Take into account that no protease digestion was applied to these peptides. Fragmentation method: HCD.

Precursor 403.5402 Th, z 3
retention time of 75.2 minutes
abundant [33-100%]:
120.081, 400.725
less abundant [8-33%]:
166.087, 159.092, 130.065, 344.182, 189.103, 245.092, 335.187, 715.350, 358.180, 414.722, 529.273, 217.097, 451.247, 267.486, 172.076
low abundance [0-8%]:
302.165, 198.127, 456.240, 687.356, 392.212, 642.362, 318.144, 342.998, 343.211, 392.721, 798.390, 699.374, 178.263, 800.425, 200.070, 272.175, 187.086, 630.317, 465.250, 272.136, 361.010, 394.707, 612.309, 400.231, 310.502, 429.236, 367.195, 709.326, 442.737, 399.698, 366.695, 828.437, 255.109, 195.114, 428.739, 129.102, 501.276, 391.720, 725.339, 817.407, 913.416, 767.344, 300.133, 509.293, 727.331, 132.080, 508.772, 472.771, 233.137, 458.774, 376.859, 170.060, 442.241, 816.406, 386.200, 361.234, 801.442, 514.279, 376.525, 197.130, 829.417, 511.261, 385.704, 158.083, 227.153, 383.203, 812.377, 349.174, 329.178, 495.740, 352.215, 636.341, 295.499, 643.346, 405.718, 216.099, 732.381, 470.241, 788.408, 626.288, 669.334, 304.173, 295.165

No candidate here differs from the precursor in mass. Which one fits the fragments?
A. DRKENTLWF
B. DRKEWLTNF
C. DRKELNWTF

Answer: B, DRKEWLTNF. Ion matches (b and y): 6 for A, 9 for B and 5 for C.

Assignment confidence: confident, 99%
Peak annotations:
  120.081 imm(F)
  159.092 imm(W)
  166.087 y1
  255.109 b2-NH3
  272.136 b2
  349.174 b5-H2O(2+)
  358.180 b5(2+)
  383.203 b3-NH3
  400.231 b3
  405.718 b6-H2O(2+)
  414.722 b6(2+)
  456.240 b7-H2O(2+)
  465.250 b7(2+)
  501.276 a4
  511.261 b4-H2O
  529.273 b4
  687.356 a5
  715.350 b5
  828.437 b6